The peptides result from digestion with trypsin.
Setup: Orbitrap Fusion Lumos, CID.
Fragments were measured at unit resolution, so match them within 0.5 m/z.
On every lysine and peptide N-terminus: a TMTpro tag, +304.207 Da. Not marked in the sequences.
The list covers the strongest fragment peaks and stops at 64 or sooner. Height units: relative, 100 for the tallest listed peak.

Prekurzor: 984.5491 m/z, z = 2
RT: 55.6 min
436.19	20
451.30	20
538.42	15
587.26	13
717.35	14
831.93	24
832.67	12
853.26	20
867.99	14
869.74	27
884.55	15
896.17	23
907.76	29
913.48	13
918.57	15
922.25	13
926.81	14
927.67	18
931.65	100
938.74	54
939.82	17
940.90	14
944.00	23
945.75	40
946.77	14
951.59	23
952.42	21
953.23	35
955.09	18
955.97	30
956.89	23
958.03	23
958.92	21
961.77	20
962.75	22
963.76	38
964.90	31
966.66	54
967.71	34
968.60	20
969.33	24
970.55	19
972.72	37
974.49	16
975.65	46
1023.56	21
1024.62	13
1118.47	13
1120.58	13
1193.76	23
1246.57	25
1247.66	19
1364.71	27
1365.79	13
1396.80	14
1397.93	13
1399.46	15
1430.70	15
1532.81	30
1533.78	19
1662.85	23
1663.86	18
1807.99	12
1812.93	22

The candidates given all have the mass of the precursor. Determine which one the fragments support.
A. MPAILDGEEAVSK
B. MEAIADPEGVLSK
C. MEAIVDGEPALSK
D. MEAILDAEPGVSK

Candidate A. The number of matched b and y ions is 10 for A, 5 for B, 8 for C and 5 for D.

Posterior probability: 99%
What each peak is: 436.19 [b1]; 451.30 [y1]; 538.42 [y2]; 717.35 [b4]; 927.67 [b6-H2O]; 945.75 [b6]; 946.77 [b6 13C]; 966.66 [y6]; 967.71 [y6 13C]; 975.65 [prec-H2O^2]; 1023.56 [y7]; 1024.62 [y7 13C]; 1120.58 [y8-H2O]; 1364.71 [y10]; 1365.79 [y10 13C]; 1430.70 [b11]; 1532.81 [y12]; 1533.78 [y12 13C]